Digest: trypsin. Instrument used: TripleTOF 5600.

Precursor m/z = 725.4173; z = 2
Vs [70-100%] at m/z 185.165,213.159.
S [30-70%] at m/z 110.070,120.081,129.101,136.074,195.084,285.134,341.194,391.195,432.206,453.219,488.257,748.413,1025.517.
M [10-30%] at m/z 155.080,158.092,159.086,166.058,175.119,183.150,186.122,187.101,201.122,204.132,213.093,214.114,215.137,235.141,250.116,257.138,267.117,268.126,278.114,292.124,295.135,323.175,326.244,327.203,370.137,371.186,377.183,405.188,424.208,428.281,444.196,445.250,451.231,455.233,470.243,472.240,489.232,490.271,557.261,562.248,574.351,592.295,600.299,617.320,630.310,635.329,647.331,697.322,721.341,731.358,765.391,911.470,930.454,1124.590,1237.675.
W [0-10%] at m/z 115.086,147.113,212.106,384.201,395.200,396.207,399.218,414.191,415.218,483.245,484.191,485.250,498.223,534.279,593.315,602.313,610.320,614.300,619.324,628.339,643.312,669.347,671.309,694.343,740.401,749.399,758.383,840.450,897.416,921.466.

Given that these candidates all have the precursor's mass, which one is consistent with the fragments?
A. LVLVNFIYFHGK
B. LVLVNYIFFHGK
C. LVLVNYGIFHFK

The answer is LVLVNYIFFHGK, option B. Matched b and y ions: 10 for A, 12 for B and 8 for C.

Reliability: 0.99
Peak annotations:
- 147.11: y1+
- 204.13: y2+
- 341.19: y3+
- 488.26: y4+
- 635.33: y5+
- 748.41: y6+
- 911.47: y7+
- 1025.52: y8+
- 1124.59: y9+
- 1237.68: y10+
- 213.16: b2+
- 326.24: b3+
- 129.10: y1-H2O+
- 186.12: y2-H2O+
- 185.17: a2+
- 327.20: internal LVN
- 377.18: internal VNY
- 391.20: internal NYI
- 432.21: internal FFH
- 110.07: imm(H)
- 120.08: imm(F)
- 136.07: imm(Y)